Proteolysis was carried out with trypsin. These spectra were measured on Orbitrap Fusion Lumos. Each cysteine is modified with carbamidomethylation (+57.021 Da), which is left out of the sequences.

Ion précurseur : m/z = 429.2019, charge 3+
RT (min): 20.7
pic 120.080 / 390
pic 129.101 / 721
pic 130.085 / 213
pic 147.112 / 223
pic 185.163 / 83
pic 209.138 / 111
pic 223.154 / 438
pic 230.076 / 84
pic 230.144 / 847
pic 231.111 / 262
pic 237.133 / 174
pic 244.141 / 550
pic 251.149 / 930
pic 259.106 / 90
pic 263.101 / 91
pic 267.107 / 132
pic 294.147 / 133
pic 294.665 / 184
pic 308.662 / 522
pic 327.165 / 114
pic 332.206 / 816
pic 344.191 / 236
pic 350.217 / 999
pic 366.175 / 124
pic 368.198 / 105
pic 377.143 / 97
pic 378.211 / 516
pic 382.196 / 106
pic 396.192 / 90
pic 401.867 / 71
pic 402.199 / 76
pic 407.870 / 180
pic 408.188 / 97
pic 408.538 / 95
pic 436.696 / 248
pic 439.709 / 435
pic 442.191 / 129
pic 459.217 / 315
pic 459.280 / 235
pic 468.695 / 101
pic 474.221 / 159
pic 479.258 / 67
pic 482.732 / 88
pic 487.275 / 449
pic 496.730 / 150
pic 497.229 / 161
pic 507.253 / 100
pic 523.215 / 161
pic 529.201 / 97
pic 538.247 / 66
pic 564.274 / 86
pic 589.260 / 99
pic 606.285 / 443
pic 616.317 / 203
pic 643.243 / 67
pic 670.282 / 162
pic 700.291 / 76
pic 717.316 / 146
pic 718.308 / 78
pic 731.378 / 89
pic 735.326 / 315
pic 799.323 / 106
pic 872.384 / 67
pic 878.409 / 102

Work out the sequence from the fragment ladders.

The precursor is at m/z 429.2019, its charge is 3+, and its neutral mass is 1284.584 Da.

y ladder, starting at 19.018 for water plus a proton, read from the C-terminus:
y1 147.112: +128.094 = K
y2 294.147: +147.035 = M(+15.99)
y3 408.188: +114.041 = N
y4 523.215: +115.027 = D
y5 670.282: +147.067 = F
y6 799.323: +129.041 = E
Last y -> MH+ (whole peptide): 486.27 = a gap (residues unknown)

The b series goes from the N-terminus, and its starting value is a proton (1.007):
b2 251.149: +250.142 = tentatively H + L/I, order unknown
b3 350.217: +99.068 = V
b4 487.275: +137.058 = H
b5 616.317: +129.042 = E
b7 878.409: +262.092 = tentatively D + F, or M + M, order unknown
What is left from the last b ion to MH+ less water: 389.17 = a gap (residues unknown)

Sequence with mass gaps: [250.142]VHEFDNM[+15.9949]K.

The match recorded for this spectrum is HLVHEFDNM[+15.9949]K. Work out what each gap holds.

Gap 250.142 -> HL (250.143)
Total: 1284.592 Da calculated, 1284.584 Da from the precursor.

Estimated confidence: near certain, 99%
Identified fragments: 147.11 y1, 294.15 y2, 408.19 y3, 523.22 y4, 670.28 y5, 799.32 y6, 468.70 y7²⁺, 251.15 b2, 350.22 b3, 487.28 b4, 244.14 b4²⁺, 616.32 b5, 308.66 b5²⁺, 382.20 b6²⁺, 878.41 b7, 439.71 b7²⁺, 496.73 b8²⁺, 129.10 y1-H2O, 130.09 y1-NH3, 344.19 y3-CH4SO, 459.22 y4-CH4SO, 606.29 y5-CH4SO, 735.33 y6-CH4SO, 872.38 y7-CH4SO, 436.70 y7-CH4SO²⁺, 332.21 b3-H2O, 223.15 a2, 459.28 a4, 407.87 p-CH4SO³⁺, 209.14 int(VH-CO), 230.08 int(DN), 237.13 int(VH), 263.10 int(FD), 267.11 int(HE), 366.18 int(VHE), 377.14 int(FDN), 479.26 int(LVHE), 529.20 int(HEFD), 120.08 F immonium, 497.23 b8²⁺ isotope